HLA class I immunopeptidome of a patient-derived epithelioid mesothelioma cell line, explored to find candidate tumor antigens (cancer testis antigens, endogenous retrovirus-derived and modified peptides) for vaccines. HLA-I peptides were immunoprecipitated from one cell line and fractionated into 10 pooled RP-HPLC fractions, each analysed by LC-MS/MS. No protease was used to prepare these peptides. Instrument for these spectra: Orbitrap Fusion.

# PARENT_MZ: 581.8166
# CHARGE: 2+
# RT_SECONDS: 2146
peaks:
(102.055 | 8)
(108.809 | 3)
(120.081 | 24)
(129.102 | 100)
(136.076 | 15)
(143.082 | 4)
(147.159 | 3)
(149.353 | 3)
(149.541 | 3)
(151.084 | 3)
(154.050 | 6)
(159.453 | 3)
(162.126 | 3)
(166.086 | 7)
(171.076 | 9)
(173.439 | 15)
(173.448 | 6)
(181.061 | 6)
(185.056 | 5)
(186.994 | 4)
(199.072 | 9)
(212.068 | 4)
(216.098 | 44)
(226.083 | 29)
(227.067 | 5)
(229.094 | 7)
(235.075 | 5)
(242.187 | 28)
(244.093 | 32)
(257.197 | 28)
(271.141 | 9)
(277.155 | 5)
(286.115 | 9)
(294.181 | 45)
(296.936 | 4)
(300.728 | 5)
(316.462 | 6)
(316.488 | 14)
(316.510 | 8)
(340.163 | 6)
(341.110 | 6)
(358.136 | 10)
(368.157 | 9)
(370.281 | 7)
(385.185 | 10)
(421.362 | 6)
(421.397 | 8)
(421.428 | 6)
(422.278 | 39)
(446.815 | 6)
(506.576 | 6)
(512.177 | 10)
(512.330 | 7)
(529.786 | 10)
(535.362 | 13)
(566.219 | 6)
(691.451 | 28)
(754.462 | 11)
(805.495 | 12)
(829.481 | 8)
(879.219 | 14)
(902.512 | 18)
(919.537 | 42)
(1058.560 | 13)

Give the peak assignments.
ion	m/z
immonium E	102.055
immonium F	120.081
y1	166.086
a2	216.098
b2-18	226.083
b2-17	227.067
NN internal	229.094
LK internal	242.187
b2	244.093
KK internal	257.197
NGV internal	271.141
y2-17	277.155
NNG internal	286.115
y2	294.181
b3-17	341.110
b3	358.136
LKK internal	370.281
NNGV internal	385.185
y3	422.278
b5-17	512.177
y4	535.362
y6	691.451
y7	805.495
y8-17	902.512
y8	919.537

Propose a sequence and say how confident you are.
NENNGVLKKF, near certain, 99%

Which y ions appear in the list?
y1, y2, y3, y4, y6, y7 and y8.

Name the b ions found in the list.
b2 and b3.

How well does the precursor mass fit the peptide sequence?
Calculated m/z: 581.8144; error: +3.8 ppm.